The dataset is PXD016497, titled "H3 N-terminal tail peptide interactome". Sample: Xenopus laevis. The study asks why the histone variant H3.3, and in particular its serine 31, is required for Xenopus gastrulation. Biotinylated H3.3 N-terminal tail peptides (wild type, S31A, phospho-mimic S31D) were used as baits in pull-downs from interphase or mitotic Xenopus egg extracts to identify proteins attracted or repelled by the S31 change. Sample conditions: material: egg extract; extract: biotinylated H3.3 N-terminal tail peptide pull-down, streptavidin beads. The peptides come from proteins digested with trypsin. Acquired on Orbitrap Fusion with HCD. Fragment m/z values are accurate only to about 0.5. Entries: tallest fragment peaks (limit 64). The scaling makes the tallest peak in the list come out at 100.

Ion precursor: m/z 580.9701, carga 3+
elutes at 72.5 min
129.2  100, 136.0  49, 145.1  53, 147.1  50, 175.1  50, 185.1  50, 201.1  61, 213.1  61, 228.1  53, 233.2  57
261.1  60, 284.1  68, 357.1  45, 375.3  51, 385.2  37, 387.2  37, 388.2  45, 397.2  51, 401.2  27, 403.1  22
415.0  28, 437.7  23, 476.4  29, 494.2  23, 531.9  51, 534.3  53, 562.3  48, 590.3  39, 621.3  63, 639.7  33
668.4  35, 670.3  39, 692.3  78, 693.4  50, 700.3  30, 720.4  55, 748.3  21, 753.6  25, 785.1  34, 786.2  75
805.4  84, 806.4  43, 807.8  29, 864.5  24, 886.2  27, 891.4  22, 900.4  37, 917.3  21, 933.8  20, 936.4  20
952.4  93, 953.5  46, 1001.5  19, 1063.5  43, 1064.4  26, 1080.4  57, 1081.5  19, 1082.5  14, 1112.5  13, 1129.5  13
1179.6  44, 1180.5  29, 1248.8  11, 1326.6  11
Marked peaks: {"y8": 952.4, "y7": 805.4, "y6": 692.3, "b3-H2O": 284.1, "y5": 621.3, "y9": 1080.4, "y12++": 720.4, "y4": 534.3, "a2": 145.1, "y3": 397.2, "y1": 147.1, "immonium Y": 136.0, "b5": 562.3, "y8 isotope": 953.5, "y10": 1179.6, "y7 isotope": 806.4, "y10++": 590.3, "y13++": 785.1, "y10 isotope": 1180.5, "y7++": 403.1, "b8": 936.4, "y9 isotope": 1081.5, "y11": 1326.6}
Putative peptide: ATELFVQFLASHSYK
How sure: near certain
Also possible: nothing close
Precursor mass error: +0.1 ppm
Explained intensity: 42%
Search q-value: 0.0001
From protein: Chromatin accessibility complex protein 1 (chrac1.S, A0A1L8FU25)
Protein's organism: Xenopus laevis
Precursor neutral mass: 1739.888 Da